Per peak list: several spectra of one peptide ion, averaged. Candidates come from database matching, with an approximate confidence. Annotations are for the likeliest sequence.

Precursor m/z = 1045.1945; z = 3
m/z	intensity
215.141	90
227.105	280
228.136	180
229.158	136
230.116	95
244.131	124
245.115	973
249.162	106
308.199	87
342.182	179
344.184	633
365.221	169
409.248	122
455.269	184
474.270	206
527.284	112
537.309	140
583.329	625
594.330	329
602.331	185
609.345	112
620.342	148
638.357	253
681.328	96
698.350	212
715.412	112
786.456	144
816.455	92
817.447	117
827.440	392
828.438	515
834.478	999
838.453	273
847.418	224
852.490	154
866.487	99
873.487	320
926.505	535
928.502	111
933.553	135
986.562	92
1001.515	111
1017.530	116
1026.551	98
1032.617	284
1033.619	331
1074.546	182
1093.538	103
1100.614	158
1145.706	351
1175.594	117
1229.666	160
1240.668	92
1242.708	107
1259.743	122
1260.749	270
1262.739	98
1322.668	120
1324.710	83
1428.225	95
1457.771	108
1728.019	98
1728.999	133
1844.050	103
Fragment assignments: y4 at 474.270, y5 +Q at 602.331, y6 +L at 715.412, y7 +A at 786.456, y8 +S at 873.487, y9 +L at 986.562, y10 +N at 1100.614, y11 +E at 1229.666, y13 +DL at 1457.771, b2 +VQ at 228.136, b6 at 698.350, b6-NH3 at 681.328
ID: VQLDNQPVDFTSF(deam)LADLENLSALQAQQK
Est. probability: 0.90
Monoisotopic mass: 3132.5615 Da | Matched intensity: 15% | Source protein: Aerobic respiration control sensor protein ArcB (arcB, P0AEC3) | Position in protein: 349-376

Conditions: The sample material stems from Escherichia coli. Precursors were fragmented using HCD.